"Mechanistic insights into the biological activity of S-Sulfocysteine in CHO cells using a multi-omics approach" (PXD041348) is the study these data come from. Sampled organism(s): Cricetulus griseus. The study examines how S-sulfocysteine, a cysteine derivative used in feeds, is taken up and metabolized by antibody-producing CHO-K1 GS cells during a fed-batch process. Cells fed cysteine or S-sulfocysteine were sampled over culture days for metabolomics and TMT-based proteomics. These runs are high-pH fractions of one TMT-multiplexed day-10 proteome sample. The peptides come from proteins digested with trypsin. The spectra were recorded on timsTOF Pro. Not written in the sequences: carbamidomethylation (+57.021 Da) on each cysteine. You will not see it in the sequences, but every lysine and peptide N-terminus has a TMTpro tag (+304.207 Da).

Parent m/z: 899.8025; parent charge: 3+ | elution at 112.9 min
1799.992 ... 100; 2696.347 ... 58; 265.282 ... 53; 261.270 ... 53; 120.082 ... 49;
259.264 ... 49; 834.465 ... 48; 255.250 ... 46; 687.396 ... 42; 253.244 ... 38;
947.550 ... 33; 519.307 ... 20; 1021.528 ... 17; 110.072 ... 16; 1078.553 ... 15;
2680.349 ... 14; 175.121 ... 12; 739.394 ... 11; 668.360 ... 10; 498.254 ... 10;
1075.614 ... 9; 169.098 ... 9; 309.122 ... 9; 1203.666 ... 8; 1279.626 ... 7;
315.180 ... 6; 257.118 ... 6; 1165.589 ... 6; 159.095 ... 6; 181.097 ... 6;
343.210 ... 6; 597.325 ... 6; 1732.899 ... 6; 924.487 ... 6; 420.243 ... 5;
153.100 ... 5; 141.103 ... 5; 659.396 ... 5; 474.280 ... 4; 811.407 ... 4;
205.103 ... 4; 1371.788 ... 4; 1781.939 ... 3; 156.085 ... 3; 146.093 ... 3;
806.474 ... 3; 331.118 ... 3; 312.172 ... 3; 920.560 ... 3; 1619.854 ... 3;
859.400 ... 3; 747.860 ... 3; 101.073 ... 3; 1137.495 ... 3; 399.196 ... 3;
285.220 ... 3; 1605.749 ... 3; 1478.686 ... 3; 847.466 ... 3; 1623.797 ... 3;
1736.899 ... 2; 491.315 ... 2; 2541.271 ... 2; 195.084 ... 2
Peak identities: 175.121 -> y(1) +R; 312.172 -> y(2) +H; 498.254 -> y(3) +W; 597.325 -> y(4) +V; 668.360 -> y(5) +A; 739.394 -> y(6) +A; 924.487 -> y(8) +GQ; 1021.528 -> y(9) +P; 1078.553 -> y(10) +G; 1165.589 -> y(11) +S; 1279.626 -> y(12) +N; 747.860 -> y(14)^2 +SQ; 420.243 -> b(1) +D; 519.307 -> b(2) +V; 687.396 -> b(4) +PA; 834.465 -> b(5) +F; 947.550 -> b(6) +L; 1075.614 -> b(7) +Q; 1203.666 -> b(8) +Q; 1619.854 -> b(12); 1605.749 -> y(15)-17; 491.315 -> a(2); 806.474 -> a(5); 110.072 -> immonium H; 120.082 -> immonium F
Top candidate: DVPAFLQQSQNSGPGQAAVWHR
How sure: 99%
PTMs: only the fixed ones | Matched intensity: 39% | Bonds covered: 18 of 21 | Measured neutral mass: 2696.386 Da | Stretches of unproven order: P3-A4, S9-Q10, G15-Q16